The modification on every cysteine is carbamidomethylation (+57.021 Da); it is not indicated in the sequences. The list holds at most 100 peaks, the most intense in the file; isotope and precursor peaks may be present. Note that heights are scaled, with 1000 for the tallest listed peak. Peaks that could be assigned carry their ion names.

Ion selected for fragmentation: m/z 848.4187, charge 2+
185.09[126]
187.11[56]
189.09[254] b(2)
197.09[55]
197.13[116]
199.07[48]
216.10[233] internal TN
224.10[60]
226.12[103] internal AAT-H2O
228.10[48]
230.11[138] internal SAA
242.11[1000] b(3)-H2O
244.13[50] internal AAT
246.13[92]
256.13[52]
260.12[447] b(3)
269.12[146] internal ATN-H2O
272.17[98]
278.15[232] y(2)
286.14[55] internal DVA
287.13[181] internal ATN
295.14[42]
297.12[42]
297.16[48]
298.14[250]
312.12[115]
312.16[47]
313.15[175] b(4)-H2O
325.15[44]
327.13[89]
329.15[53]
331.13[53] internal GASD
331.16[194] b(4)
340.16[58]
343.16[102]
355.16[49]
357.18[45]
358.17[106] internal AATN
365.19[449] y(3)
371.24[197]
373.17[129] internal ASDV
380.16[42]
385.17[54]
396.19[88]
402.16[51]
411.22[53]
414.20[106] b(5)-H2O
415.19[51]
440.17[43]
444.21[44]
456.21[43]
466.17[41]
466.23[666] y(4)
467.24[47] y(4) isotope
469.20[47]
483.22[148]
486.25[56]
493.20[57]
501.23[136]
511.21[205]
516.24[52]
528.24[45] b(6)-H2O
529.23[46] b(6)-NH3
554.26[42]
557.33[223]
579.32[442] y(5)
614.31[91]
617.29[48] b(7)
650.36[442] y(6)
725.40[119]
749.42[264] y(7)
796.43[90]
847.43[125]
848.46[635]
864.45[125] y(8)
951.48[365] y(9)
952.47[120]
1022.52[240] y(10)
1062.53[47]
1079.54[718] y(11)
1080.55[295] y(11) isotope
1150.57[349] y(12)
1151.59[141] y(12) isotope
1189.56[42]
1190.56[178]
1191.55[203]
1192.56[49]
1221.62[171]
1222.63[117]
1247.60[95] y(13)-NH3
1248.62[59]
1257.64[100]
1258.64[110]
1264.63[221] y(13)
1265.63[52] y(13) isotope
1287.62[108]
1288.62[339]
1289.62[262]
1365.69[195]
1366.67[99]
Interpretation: TSAATNAGASDVALTSMK (confidence 99%)
Monoisotopic mass: 1694.8145 Da; Precursor mass error: +4.9 ppm; Share of listed intensity explained: 56%; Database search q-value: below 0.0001; Neutral mass: 1694.823 Da; Order taken from the database: T1-S2, M17-K18

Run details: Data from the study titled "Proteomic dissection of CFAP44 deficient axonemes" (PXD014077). Organism(s): Leishmania mexicana MHOM/GT/2001/U1103. Sample conditions: strain: MHOM/GT/2001/U1103 Cas9 T7; material: flagellar skeletons (axonemes) of promastigotes; genotype: parental (Cas9 T7); extract: detergent- and salt-insoluble flagellar skeleton fraction. Enzymatic digestion was performed using trypsin. Tandem mass spectra were obtained on Q Exactive by means of HCD fragmentation.